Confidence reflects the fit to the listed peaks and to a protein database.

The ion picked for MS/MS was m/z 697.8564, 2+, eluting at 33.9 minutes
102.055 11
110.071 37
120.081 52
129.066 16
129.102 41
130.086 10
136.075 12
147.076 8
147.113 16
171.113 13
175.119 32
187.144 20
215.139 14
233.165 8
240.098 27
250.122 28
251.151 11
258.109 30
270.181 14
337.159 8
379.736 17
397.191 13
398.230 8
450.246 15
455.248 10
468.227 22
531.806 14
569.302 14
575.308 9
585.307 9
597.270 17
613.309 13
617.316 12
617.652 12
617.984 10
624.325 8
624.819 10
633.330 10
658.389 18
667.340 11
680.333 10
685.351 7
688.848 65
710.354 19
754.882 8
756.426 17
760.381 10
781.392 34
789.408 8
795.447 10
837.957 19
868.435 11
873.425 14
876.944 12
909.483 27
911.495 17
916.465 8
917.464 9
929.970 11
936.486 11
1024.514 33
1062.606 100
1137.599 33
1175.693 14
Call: EQLDKAIEAFCK
Match confidence: 99%
Modifications: none; Formula: C61H99N15O20S; Intensity explained: 47%; Bond coverage: 11 of 11; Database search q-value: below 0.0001; From protein: 2-amino-3-ketobutyrate coenzyme A ligase (kbl, B2ULD3); Position in protein: 379-390; Protein's organism: Akkermansia muciniphila
Fragment ions:
* 102.06 = a1
* 120.08 = F immonium
* 129.10 = y1-H2O
* 130.09 = y1-NH3
* 147.11 = y1
* 240.10 = b2-H2O
* 250.12 = y2
* 258.11 = b2
* 397.19 = y3
* 455.25 = y8²⁺
* 468.23 = y4
* 569.30 = y10²⁺
* 597.27 = y5
* 624.33 = y11-H2O²⁺
* 624.82 = y11-NH3²⁺
* 633.33 = y11²⁺
* 667.34 = b6-H2O
* 685.35 = b6
* 688.85 = parent-H2O²⁺
* 710.35 = y6
* 781.39 = y7
* 909.48 = y8
* 1024.51 = y9
* 1137.60 = y10
Looks chimeric with: IGVFYGAAHLPGLHGALLER, charge 3, m/z 697.73; its peaks: b2 171.11, y1 175.12, b3 270.18, y6 658.39, y7 795.45, b9 916.47, y10 1062.61, y11 1175.69

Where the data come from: Source organism: Akkermansia muciniphila ATCC BAA-835. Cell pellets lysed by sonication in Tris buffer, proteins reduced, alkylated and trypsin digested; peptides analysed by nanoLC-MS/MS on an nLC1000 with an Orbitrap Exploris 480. Recorded for this sample: strain: MucT (ATCC BAA-835); material: cells; medium: basal medium; treatment: vehicle control; time: 21 h. The peptides result from digestion with trypsin. Spectra from Orbitrap Exploris 480, fragmentation method HCD.